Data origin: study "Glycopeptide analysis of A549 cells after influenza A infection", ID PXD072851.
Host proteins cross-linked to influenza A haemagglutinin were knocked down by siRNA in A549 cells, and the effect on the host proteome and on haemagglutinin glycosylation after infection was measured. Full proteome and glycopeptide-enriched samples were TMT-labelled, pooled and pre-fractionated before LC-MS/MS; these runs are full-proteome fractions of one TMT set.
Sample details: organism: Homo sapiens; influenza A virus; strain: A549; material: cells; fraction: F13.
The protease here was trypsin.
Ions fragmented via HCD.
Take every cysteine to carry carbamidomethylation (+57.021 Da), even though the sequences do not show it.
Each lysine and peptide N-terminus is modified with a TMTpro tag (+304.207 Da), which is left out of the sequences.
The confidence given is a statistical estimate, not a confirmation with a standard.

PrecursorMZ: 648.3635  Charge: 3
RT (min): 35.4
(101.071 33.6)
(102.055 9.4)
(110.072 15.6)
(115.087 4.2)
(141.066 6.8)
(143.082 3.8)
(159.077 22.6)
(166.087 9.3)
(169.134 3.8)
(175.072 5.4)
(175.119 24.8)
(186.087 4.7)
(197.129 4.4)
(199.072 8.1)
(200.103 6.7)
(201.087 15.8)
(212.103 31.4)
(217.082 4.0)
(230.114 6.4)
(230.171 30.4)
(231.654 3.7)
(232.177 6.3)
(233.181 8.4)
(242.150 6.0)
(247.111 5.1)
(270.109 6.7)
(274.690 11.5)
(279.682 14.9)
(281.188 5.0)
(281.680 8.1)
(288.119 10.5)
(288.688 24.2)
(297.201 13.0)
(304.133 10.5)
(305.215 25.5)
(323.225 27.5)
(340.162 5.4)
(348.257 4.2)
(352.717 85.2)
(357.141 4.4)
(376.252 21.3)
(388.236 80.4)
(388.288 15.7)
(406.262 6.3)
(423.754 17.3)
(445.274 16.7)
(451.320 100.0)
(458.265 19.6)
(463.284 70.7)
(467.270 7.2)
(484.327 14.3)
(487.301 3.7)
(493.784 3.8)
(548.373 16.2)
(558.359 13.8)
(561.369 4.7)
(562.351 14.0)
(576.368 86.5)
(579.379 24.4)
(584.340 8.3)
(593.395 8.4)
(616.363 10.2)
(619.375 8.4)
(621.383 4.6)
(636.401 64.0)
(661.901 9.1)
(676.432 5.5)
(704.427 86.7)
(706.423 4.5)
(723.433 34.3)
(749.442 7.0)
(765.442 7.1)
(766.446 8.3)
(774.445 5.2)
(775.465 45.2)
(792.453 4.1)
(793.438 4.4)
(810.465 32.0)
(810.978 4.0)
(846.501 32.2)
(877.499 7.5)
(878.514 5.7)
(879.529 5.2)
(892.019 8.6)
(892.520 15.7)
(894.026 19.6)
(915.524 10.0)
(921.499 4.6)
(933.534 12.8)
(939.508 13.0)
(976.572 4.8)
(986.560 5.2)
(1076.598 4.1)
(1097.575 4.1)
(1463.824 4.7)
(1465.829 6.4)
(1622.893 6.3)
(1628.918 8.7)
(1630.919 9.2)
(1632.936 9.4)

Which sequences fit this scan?
ASIQAASAESSGQK (99%)

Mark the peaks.
y1 at 451.320 | y2 at 579.379 | y3 at 636.401 | y4 at 723.433 | y5 at 810.465 | y6 at 939.508 | y8 at 1097.575 | b1 at 376.252 | b2 at 463.284 | b3 at 576.368 | b4 at 704.427 | b5 at 775.465 | b6 at 846.501 | b7 at 933.534 | y2-H2O at 561.369 | y2-NH3 at 562.351 | y2-NH3^2 at 281.680 | y3-NH3 at 619.375 | y5-H2O at 792.453 | y5-NH3 at 793.438 | y6-H2O at 921.499 | b2-H2O at 445.274 | b3-H2O at 558.359 | b7-H2O at 915.524 | b8-H2O at 986.560 | a1 at 348.257 | a3 at 548.373 | a4 at 676.432 | internal AA-CO at 115.087 | internal AS-H2O at 141.066 | internal AA at 143.082 | internal AS at 159.077 | internal SS at 175.072 | internal GQ at 186.087 | internal ES-H2O at 199.072 | internal QA at 200.103 | internal AE at 201.087 | internal AAS-H2O at 212.103 | internal ES at 217.082 | internal AAS at 230.114 | internal IQ at 242.150 | internal SAE-H2O at 270.109 | internal SAE at 288.119 | imm. Q at 101.071 | imm. E at 102.055 | intact tag at 305.215

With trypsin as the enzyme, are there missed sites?
No, none.